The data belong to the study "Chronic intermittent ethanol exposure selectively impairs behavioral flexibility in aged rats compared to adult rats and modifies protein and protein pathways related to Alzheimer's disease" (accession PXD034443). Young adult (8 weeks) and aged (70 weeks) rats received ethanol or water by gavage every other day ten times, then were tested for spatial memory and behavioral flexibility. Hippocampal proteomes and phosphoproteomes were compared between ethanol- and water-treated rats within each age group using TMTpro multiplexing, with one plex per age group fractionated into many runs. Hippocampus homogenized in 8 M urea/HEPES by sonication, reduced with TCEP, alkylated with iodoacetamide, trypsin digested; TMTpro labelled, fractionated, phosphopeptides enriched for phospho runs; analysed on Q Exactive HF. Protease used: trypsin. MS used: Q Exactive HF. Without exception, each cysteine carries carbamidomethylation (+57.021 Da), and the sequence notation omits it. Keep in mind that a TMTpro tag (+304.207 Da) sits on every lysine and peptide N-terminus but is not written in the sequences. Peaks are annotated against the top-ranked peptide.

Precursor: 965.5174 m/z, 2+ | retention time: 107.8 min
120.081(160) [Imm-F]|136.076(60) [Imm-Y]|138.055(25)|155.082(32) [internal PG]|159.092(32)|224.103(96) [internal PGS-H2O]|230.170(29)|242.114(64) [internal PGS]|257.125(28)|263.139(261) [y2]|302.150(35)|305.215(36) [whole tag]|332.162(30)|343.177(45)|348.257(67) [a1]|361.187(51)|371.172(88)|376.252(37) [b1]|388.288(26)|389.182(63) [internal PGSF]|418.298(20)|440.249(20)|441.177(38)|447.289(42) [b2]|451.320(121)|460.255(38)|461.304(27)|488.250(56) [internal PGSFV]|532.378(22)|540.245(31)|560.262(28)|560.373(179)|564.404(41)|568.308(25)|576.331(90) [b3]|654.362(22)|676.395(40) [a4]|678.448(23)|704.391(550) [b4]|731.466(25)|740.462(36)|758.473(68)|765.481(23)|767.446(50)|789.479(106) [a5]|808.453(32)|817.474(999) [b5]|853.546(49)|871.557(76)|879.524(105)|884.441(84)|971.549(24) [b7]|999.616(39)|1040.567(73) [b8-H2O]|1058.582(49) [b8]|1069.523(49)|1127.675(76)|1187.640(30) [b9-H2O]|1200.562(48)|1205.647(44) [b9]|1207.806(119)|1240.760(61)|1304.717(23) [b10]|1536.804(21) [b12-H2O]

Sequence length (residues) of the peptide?
Residues: 15.

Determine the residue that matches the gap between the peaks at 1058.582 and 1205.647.
Peak-to-peak difference 147.065; matches phenylalanine (F), residue mass 147.068.

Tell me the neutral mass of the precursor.
Computed: 1929.020 Da. Method: (m/z − 1.00728) × 2.

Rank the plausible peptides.
#1 AAEQIPGSFVYSIPF: 99%

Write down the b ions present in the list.
b1, b2, b3, b4, b5, b7, b8, b9 and b10.